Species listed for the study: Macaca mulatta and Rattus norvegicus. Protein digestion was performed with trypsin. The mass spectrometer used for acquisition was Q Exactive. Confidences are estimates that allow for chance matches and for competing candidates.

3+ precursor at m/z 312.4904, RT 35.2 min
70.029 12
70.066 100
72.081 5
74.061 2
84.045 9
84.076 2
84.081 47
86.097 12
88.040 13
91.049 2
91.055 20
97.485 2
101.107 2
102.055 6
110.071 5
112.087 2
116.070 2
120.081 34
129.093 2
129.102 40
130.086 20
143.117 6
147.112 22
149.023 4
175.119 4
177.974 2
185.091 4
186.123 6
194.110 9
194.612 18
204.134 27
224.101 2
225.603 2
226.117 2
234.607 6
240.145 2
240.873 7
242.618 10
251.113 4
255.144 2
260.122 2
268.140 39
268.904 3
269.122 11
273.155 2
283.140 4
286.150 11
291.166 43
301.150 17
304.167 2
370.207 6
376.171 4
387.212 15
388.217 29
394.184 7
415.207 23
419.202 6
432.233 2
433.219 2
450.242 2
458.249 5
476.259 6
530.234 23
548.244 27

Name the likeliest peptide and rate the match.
{"ERFDPSGK": "almost certain"}

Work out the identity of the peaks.
imm(P) at 70.066, y1^2 at 74.061, imm(E-H2O) at 84.045, imm(K-NH3) at 84.081, imm(D) at 88.040, imm(K) at 101.107, a1 at 102.055, imm(R-NH3) at 112.087, imm(F) at 120.081, y1-H2O at 129.102, y1-NH3 at 130.086, y1 at 147.112, internal PS at 185.091, y2-H2O at 186.123, y4^2 at 194.612, y2 at 204.134, b2-H2O at 268.140, b2-NH3 at 269.122, y3-H2O at 273.155, b2 at 286.150, y3 at 291.166, y4-H2O at 370.207, y4 at 388.217, b3-H2O at 415.207, internal RFD at 419.202, b3 at 433.219, b4-H2O at 530.234, b4 at 548.244

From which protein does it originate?
Tubulin polymerization-promoting protein (TPPP, F6YD17, Macaca mulatta), residues 178 to 185 (shared; other genes: 1).

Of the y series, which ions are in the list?
y1, y2, y3 and y4.

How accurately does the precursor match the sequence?
Calc. m/z 312.4909, error -1.6 ppm.

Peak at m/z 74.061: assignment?
m/z 74.061: y1^2, the last residue (K), charge 2+.